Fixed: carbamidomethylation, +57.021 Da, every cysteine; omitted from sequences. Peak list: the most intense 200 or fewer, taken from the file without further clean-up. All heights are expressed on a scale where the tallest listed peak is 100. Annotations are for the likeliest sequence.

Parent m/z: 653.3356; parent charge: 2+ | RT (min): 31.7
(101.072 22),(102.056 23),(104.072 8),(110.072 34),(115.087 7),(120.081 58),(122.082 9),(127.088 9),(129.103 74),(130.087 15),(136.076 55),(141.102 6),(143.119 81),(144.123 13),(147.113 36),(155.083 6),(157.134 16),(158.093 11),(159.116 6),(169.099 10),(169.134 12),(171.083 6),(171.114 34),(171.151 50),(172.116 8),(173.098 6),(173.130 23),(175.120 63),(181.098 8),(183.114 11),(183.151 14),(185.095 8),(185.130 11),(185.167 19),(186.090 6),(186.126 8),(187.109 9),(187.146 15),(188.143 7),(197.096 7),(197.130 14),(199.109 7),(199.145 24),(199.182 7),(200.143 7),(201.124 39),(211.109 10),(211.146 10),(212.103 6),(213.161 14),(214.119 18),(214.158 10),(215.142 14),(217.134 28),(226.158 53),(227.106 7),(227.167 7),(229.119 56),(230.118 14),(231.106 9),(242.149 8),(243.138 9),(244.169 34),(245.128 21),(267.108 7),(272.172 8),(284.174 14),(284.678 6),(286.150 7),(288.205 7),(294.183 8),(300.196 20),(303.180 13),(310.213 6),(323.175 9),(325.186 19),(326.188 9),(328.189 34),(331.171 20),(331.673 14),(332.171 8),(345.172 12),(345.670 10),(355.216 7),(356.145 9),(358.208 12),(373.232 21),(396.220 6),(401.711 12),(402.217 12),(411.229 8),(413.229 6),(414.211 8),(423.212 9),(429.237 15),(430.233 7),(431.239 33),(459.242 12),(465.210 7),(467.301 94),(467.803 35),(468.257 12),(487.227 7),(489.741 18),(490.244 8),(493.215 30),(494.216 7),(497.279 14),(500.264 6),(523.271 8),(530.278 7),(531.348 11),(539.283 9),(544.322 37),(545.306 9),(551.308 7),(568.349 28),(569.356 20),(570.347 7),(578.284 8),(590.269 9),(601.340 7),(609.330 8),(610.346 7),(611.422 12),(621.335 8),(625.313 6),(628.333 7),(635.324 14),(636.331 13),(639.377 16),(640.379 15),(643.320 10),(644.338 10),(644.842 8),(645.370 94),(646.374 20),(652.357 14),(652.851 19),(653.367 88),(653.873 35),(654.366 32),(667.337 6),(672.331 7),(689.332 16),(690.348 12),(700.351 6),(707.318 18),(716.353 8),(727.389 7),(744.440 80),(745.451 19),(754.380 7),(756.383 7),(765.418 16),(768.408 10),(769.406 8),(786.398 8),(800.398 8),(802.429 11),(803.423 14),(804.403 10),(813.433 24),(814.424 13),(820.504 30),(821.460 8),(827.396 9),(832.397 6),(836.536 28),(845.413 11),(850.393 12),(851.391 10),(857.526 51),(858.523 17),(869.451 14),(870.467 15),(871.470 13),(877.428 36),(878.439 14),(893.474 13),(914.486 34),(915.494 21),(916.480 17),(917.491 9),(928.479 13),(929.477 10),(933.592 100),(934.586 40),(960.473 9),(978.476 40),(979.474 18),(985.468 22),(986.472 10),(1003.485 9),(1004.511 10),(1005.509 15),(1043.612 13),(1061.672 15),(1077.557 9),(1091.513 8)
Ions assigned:
102.056	a1
110.072	imm(H)
120.081	imm(F)
129.103	y1-H2O
130.087	y1-NH3
147.113	y1
201.124	a2
211.109	b2-H2O
229.119	b2
284.174	y2
300.196	a3
328.189	b3
411.229	b4-H2O
413.229	y3-H2O
414.211	y3-NH3
429.237	b4
431.239	y3
489.741	y8++
490.244	y8++ M+1
578.284	y4
621.335	p-CH4SO++
643.320	y5-CH4SO
707.318	y5
813.433	y7-CH4SO
877.428	y7
960.473	y8-H2O
978.476	y8
979.474	y8 M+1
Best match: (fo)-TVVTGIEM(ox)FHK [likely]

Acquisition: The sample was prepared from Homo sapiens. Experimental condition: material: kidney biopsy, formalin-fixed paraffin-embedded; clinical group: focal segmental glomerulosclerosis (children). Digest: trypsin. The instrument was Q Exactive HF, and the fragmentation method was HCD.